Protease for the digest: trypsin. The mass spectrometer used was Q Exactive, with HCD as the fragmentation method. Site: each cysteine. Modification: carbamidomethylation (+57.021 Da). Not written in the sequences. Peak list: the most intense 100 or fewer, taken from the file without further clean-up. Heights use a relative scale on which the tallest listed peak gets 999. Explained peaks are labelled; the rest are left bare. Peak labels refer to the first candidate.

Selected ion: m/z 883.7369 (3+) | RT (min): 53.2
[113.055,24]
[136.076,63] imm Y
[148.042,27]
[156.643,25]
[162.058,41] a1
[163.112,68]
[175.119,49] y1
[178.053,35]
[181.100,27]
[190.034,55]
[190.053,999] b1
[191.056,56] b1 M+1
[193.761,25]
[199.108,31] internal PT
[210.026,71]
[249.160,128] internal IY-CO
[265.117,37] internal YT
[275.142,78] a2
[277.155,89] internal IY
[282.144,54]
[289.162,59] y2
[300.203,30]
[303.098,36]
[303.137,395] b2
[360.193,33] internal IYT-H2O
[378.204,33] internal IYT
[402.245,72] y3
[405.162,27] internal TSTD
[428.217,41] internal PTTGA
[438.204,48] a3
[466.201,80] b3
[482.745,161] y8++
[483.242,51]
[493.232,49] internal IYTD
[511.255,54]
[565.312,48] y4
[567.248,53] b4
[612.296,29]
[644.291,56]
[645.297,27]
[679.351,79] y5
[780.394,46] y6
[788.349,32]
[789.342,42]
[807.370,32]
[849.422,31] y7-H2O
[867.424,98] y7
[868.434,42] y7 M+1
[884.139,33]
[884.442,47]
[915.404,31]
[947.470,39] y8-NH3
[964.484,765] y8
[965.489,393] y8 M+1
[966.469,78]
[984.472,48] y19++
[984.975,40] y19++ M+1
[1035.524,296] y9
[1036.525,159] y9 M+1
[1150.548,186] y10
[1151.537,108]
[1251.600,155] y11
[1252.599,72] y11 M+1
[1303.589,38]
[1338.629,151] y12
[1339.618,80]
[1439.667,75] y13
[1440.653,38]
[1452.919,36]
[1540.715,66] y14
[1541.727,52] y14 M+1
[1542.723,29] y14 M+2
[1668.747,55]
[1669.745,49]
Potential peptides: {"(+42.01)-M(+15.99)IYTDPTTGATTSTDAPSTNYLNR": 0.99}
Mods: acetylation on the N-terminus and oxidation on M1 | Theoretical neutral mass: 2648.1912 Da | Error: -0.9 ppm | Intensity explained: 80% | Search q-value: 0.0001